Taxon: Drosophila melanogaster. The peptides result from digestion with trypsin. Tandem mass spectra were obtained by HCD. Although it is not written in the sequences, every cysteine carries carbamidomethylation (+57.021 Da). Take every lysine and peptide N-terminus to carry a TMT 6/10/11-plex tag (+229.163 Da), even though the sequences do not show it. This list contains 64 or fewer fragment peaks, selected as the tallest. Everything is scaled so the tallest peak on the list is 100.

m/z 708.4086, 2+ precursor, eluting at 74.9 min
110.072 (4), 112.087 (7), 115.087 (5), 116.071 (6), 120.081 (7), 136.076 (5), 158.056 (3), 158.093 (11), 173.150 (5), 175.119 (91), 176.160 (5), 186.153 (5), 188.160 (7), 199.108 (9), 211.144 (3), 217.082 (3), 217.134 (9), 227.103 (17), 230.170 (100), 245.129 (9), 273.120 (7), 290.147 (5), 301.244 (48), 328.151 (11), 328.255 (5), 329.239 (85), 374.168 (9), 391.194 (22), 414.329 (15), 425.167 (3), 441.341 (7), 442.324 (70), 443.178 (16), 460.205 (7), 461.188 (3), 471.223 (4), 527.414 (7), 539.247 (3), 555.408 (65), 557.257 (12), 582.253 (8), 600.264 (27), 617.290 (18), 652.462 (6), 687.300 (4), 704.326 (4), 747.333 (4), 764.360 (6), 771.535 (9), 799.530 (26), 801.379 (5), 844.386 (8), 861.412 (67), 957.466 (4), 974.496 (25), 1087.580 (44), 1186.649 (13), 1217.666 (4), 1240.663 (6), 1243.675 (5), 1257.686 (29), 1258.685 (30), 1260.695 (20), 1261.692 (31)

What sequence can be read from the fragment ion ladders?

Since the precursor at m/z 708.4086 has charge 2+, its neutral mass is 1414.803 Da.

y ladder from the C-terminus, baseline water + proton = 19.018:
y1 175.119: +156.101 = R
y2 290.147: +115.028 = D
y3 391.194: +101.047 = T
y5 617.290: +226.096 = a mass that would fit E + P
y6 764.360: +147.070 = F
y7 861.412: +97.052 = P
y8 974.496: +113.084 = L/I
y9 1087.580: +113.084 = L/I
Interval from the last y ion to the full peptide (MH+): 328.23 = V with the terminal +229.16

For the b series, read from the N-terminus and start from a proton (1.007):
b1 329.239: +328.232 = V with the terminal +229.16
b2 442.324: +113.085 = L/I
b3 555.408: +113.084 = L/I
b4 652.462: +97.054 = P
b5 799.530: +147.068 = F

Combined: VLLPF[226.096 Da]TDR. These steps give only the mass of each gap. L = Leu or Ile.

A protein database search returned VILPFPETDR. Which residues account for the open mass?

226.096: PE, 226.095 by calculation
The peptide's calculated mass is 1414.802 Da.

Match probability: 0.99
Identified fragments: 230.170 -> cleaved tag, 175.119 -> y1, 329.239 -> b1, 442.324 -> b2, 861.412 -> y7, 555.408 -> b3, 301.244 -> a1, 1087.580 -> y9, 600.264 -> y5-NH3, 799.530 -> b5, 974.496 -> y8, 391.194 -> y3, 617.290 -> y5, 227.103 -> internal PE, 443.178 -> internal PETD, 414.329 -> a2, 158.093 -> y1-NH3, 328.151 -> internal PET, 245.129 -> internal PF, 771.535 -> a5, 374.168 -> y3-NH3, 217.134 -> internal PF-CO, 199.108 -> internal PE-CO, 844.386 -> y7-NH3, 112.087 -> Imm-R-NH3, 527.414 -> a3, 273.120 -> y2-NH3, 120.081 -> Imm-F, 764.360 -> y6, 652.462 -> b4, 290.147 -> y2, 471.223 -> internal PFPE, 747.333 -> y6-NH3, 957.466 -> y8-NH3, 687.300 -> internal PFPETD, 217.082 -> internal TD, 211.144 -> internal LP